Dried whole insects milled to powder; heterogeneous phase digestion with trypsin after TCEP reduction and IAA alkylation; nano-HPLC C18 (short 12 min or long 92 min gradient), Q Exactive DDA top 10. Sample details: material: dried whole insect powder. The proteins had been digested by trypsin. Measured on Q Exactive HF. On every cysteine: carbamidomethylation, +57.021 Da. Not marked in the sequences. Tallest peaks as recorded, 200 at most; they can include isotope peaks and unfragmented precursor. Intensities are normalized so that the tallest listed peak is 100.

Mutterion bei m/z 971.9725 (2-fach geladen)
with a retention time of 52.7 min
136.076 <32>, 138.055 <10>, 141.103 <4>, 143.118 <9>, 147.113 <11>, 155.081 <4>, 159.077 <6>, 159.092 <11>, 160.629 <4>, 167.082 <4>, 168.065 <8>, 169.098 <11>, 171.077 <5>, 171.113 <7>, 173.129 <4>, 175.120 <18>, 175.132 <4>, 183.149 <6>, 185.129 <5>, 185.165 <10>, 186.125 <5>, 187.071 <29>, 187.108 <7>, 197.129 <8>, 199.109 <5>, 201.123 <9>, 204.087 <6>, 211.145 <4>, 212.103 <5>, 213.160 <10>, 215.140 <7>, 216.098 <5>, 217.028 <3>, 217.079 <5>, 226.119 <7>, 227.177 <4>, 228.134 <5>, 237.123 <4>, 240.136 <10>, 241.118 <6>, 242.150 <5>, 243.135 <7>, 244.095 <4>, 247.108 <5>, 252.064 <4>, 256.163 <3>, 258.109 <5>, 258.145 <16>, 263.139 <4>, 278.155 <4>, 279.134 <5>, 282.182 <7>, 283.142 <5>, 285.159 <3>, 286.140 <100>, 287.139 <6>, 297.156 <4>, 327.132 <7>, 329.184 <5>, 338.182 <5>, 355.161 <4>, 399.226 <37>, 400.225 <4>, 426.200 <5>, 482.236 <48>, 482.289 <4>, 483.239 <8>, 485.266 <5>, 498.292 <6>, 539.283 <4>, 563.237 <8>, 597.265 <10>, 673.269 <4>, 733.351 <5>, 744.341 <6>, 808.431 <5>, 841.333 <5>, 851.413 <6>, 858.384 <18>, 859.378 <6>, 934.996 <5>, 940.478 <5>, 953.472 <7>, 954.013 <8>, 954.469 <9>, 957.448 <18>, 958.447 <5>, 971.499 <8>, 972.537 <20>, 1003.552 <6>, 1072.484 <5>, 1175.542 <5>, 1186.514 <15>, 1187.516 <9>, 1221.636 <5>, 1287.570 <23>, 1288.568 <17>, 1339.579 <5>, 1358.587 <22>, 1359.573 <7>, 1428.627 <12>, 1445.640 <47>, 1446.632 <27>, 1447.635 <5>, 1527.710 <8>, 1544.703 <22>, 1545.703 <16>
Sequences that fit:
1. DAVIVSATNDVNFDGSYR: 0.99
Formula: C83H127N23O31
Monoisotopic mass: 1941.9068 Da
Error: +12.1 ppm
Explained intensity: 61%
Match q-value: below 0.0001
Marked peaks: b3 = 286.140 | y4 = 482.236 | y13 = 1445.640 | b4 = 399.226 | imm. Y = 136.076 | b2 = 187.071 | y13 isotope = 1446.632 | y11 = 1287.570 | y12 = 1358.587 | y14 = 1544.703 | y1 = 175.120 | y8 = 957.448 | y7 = 858.384 | y11 isotope = 1288.568 | y14 isotope = 1545.703 | a3 = 258.145 | y10 = 1186.514 | y13-NH3 = 1428.627 | VS-H2O internal = 169.098 | y5 = 597.265 | VI internal = 213.160 | VI-CO internal = 185.165 | y10 isotope = 1187.516 | AV-CO internal = 143.118 | y4 isotope = 483.239 | VS internal = 187.108 | AV internal = 171.113 | a2 = 159.077 | y6 = 744.341 | b5 = 498.292 | y9 = 1072.484 | y13 2nd isotope = 1447.635 | y8 isotope = 958.447 | y2 = 338.182 | y7-NH3 = 841.333 | TN internal = 216.098